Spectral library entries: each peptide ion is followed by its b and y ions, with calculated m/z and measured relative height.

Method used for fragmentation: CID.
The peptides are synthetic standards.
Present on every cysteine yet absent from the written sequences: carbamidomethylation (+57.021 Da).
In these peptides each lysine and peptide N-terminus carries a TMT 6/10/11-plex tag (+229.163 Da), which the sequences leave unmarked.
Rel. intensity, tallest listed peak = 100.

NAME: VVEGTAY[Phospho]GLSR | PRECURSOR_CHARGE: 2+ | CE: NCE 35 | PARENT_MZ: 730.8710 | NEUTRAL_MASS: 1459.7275
#peak_mz	I	annotation
262.151	9	y2+
329.239	64	b1+
375.235	2	y3+
428.307	44	b2+
432.257	8	y4+
557.350	100	b3+
614.371	11	b4+
675.286	10	y5+
715.419	16	b5+
746.323	10	y6+
786.456	22	b6+
847.371	13	y7+
904.392	83	y8+
1029.486	15	b7+
1033.435	17	y9+
1086.507	17	b8+
1132.503	67	y10+
1199.591	19	b9+
1286.623	11	b10+

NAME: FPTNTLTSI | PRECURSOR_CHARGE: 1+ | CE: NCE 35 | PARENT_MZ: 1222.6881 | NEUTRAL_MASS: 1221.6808
#peak_mz	I	annotation
377.239	16	b1+
474.291	3	b2+
575.339	10	b3+
689.382	23	b4+
790.430	47	b5+
846.457	53	y8+
903.514	82	b6+
1004.561	100	b7+
1091.593	64	b8+

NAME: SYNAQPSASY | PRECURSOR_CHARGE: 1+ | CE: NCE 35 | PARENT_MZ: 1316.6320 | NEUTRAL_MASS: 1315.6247
#peak_mz	I	annotation
480.266	3	b2+
524.235	3	y5+
594.308	17	b3+
665.346	20	b4+
793.404	100	b5+
890.457	2	b6+
977.489	11	b7+
1048.526	20	b8+
1135.558	20	b9+

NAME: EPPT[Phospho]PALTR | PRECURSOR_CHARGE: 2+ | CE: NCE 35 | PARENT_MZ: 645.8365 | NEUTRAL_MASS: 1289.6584
#peak_mz	I	annotation
230.648	8	y4++
276.167	2	y2+
359.213	29	b1+
389.251	3	y3+
456.266	2	b2+
460.288	2	y4+
466.734	3	y8++
553.318	21	b3+
557.341	100	y5+
734.332	18	b4+
835.407	4	y7+
902.422	3	b6+
932.460	20	y8+
1015.506	3	b7+
1116.554	2	b8+

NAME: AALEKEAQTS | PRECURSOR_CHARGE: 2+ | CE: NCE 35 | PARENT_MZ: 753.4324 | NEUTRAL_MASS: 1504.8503
#peak_mz	I	annotation
301.207	12	b1+
372.244	12	b2+
485.328	12	b3+
486.318	15	b5++
535.236	11	y5+
550.839	45	b6++
586.358	50	b7++
614.371	20	b4+
650.387	100	b8++
700.911	52	b9++
892.494	21	y6+
971.629	4	b5+
1021.536	12	y7+
1100.672	6	b6+
1134.620	10	y8+
1171.709	7	b7+
1205.657	15	y9+
1299.767	1	b8+

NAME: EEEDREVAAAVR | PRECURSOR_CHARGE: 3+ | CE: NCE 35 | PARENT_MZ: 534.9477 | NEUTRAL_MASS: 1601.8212
#peak_mz	I	annotation
175.119	8	y1+
345.224	2	y3+
359.213	5	b1+
416.262	6	y4+
436.259	71	y8++
444.717	13	b5++
487.299	16	y5+
488.255	15	b2+
493.773	100	y9++
509.238	5	b6++
558.772	17	b7++
586.367	11	y6+
594.291	5	b8++
617.298	44	b3+
622.815	6	y11++
629.809	18	b9++
665.328	54	b10++
714.862	26	b11++
715.410	29	y7+
732.325	28	b4+
871.511	2	y8+
1329.648	1	b10+

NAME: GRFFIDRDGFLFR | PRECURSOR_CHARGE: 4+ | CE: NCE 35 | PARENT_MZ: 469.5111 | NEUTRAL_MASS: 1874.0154
#peak_mz	I	annotation
175.119	14	y1+
218.139	2	y3++
222.150	24	b2++
287.192	7	b1+
295.684	3	b3++
304.168	3	y7+++
322.187	31	y2+
369.218	5	b4++
374.552	24	b7+++
377.698	3	y6++
380.205	2	y9+++
412.894	84	b8+++
425.760	7	b5++
431.902	12	b9+++
435.271	50	y3+
455.748	60	y7++
480.924	10	b10+++
483.274	59	b6++
513.262	41	y8++
518.619	57	b11+++
530.284	3	y12+++
561.325	7	b7++
567.642	97	b12+++
569.804	62	y9++
582.340	12	y4+
618.838	2	b8++
639.361	100	y5+
643.338	26	y10++
716.872	22	y11++
720.883	9	b10++
737.430	5	b4+
754.388	9	y6+
777.425	10	b11++

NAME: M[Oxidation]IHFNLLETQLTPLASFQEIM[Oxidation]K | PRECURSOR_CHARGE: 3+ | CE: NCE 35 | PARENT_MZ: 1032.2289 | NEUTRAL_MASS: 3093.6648
#peak_mz	I	annotation
376.276	11	y1+
377.206	4	b1+
387.712	1	b4++
444.734	6	b5++
447.252	3	y5++
490.290	4	b2+
501.276	14	b6++
523.311	8	y2+
557.818	8	b7++
564.302	1	y7++
599.821	2	y8++
622.339	26	b8++
627.349	5	b3+
636.395	9	y3+
656.363	5	y9++
672.863	15	b9++
704.889	46	y10++
736.892	43	b10++
755.413	8	y11++
765.438	13	y4+
774.417	6	b4+
793.434	86	b11++
811.955	7	y12++
843.958	97	b12++
875.984	10	y13++
888.460	5	b5+
892.484	6	b13++
893.496	23	y5+
926.508	3	y14++
949.026	26	b14++
984.545	36	b15++
991.029	7	y15++
1001.544	16	b6+
1040.565	11	y6+
1047.571	1	y16++
1101.595	6	b17++
1104.113	1	y17++
1114.628	11	b7+
1127.597	45	y7+
1165.624	18	b18++
1198.634	22	y8+
1230.146	11	b19++
1243.671	13	b8+
1286.688	21	b20++
1311.718	5	y9+
1344.718	10	b9+
1360.205	18	b21++
1408.771	100	y10+
1472.777	5	b10+
1509.818	24	y11+
1585.861	7	b11+
1622.902	7	y12+
1686.909	13	b12+
1750.961	1	y13+